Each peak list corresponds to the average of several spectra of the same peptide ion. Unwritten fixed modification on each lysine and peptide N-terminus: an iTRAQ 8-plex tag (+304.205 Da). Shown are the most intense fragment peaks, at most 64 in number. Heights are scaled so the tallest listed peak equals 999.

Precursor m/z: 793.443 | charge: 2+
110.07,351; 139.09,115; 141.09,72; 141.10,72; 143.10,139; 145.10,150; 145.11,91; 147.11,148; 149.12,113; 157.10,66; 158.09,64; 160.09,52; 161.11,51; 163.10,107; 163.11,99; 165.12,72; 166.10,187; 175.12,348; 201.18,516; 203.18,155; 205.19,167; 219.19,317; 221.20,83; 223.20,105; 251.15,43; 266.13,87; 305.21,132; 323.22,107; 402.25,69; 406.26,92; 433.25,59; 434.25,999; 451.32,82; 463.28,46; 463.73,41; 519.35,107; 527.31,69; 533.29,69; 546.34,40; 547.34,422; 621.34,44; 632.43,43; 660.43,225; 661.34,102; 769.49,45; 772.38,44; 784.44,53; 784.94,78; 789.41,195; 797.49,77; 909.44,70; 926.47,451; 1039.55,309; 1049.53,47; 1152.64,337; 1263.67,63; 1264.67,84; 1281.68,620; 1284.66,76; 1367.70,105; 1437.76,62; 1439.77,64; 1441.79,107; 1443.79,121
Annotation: 110.07 imm H; 158.09 y1-NH3; 175.12 y1; 251.15 int IH; 266.13 int HQ; 305.21 intact tag; 402.25 y4; 406.26 a1; 434.25 b1; 463.28 b5²⁺; 463.73 y8²⁺; 519.35 a2; 527.31 b6²⁺; 533.29 y5; 547.34 b2; 621.34 b8²⁺; 632.43 a3; 660.43 b3; 769.49 a4; 772.38 y7-NH3; 784.44 precursor-H2O²⁺; 784.94 precursor-NH3²⁺; 789.41 y7; 797.49 b4; 909.44 y8-NH3; 926.47 y8; 1039.55 y9; 1152.64 y10
Possible peptides:
1. EIIHQQMGGLR (confident)
Modifications: only the fixed ones; Molecular formula: C61[13C]7H116N21[15N]O19S; Backbone bonds with an ion: 9 of 10; Order not shown by the fragments: G9-L10

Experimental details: Material from Escherichia coli was analysed. Fragmented using HCD.